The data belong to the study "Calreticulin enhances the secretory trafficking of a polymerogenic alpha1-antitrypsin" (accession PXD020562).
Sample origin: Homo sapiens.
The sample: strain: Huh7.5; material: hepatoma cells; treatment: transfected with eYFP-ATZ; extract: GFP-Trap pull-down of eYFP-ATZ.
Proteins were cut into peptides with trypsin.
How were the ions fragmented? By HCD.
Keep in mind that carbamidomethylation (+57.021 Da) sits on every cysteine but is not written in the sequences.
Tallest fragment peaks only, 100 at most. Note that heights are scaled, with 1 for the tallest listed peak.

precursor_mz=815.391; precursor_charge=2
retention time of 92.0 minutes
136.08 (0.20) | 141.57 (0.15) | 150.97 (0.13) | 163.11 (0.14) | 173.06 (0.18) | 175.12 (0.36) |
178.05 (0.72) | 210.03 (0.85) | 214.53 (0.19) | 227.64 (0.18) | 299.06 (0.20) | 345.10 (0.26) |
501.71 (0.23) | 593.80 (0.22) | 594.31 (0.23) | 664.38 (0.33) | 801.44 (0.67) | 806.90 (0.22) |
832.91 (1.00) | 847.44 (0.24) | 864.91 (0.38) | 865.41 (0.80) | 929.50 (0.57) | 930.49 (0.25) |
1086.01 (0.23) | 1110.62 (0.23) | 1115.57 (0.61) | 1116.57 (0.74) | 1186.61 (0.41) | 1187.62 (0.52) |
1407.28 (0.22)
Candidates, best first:
1. GDGDVAWQHTQLFR | almost certain, 99%
Explained intensity: 42% | Bond coverage: 8 of 13 | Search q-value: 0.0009 | From protein: Peptide-N(4)-(N-acetyl-beta-glucosaminyl)asparagine amidase (NGLY1, Q96IV0) | Residues: 621-634 | Organism: Homo sapiens
Fragment matches:
- y1+, 175.12
- y5+, 664.38
- y6+, 801.44
- y7+, 929.50
- y8+, 1115.57
- y9+, 1186.61
- y9++, 593.80
- b2+, 173.06
- b4+, 345.10
- y8+ iso1, 1116.57
- y9+ iso1, 1187.62